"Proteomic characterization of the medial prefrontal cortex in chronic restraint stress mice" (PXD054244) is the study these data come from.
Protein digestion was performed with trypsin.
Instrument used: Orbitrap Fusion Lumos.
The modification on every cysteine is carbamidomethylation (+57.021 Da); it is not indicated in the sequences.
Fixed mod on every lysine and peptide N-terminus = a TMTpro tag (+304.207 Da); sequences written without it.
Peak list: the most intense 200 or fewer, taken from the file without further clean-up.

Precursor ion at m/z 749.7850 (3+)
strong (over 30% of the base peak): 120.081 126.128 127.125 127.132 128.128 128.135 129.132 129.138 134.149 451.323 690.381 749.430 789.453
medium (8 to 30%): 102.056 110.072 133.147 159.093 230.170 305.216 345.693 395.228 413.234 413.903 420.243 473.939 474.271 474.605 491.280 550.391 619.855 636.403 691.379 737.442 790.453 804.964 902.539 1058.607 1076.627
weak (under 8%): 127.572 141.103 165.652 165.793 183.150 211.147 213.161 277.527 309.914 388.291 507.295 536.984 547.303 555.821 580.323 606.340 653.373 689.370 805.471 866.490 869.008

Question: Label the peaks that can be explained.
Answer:
ion	m/z
y1	451.323
y3	636.403
y4	737.442
y5	866.490
y7	1076.627
b4	690.381
b5	789.453
b6	902.539
b8	1058.607
imm E	102.056
intact tag	305.216
reporter	126.128
reporter	127.125
reporter	127.132
reporter	128.128
reporter	128.135
reporter	129.132
reporter	129.138
reporter	133.147
reporter	134.149
b4 iso1	691.379
b5 iso1	790.453

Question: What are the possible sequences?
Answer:
1. NAAEVLVGIPLETGQK (confident)

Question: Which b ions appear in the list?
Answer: b4, b5, b6 and b8.

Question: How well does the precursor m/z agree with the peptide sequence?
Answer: Since the calculated m/z is 749.7783, the error works out to +8.9 ppm.